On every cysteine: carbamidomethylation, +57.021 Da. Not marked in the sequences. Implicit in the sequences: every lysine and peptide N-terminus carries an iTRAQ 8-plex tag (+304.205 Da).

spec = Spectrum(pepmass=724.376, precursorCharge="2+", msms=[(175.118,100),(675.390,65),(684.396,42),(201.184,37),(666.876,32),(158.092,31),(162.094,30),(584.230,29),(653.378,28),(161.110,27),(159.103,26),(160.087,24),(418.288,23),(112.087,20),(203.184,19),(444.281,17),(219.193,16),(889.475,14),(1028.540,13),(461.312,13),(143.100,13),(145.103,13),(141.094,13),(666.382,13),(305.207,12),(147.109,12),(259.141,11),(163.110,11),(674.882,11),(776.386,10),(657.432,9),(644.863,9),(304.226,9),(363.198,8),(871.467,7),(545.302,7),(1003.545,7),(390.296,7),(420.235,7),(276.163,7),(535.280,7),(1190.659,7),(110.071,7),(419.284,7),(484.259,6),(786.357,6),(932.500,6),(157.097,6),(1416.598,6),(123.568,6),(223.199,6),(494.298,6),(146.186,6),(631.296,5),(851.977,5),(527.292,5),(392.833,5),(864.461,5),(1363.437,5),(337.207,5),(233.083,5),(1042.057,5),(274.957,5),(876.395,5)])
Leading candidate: RLT[Phospho]TGATSTR
Match confidence: toss-up, 50%
Runners-up: RLTT[Phospho]GATSTR [toss-up, 45%]
Precursor neutral mass: 1446.737 Da
Matched peaks (top candidate): 175.118 y1, 276.163 y2, 363.198 y3, 535.280 y5, 461.312 b1, 158.092 y1-17, 259.141 y2-17, 776.386 y8-98, 889.475 y9-98, 657.432 b3-98, 494.298 b7-98^2, 675.390 precursor-98^2, 112.087 imm. R-17, 305.207 intact tag

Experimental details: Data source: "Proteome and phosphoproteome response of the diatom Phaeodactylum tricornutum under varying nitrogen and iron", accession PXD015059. Source organism: Phaeodactylum tricornutum. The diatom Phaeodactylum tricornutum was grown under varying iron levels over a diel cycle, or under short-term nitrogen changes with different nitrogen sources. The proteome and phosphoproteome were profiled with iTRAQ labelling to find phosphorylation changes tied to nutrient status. Recorded for this sample: material: cells; fraction: fraction 2. Data acquired on LTQ Orbitrap Velos.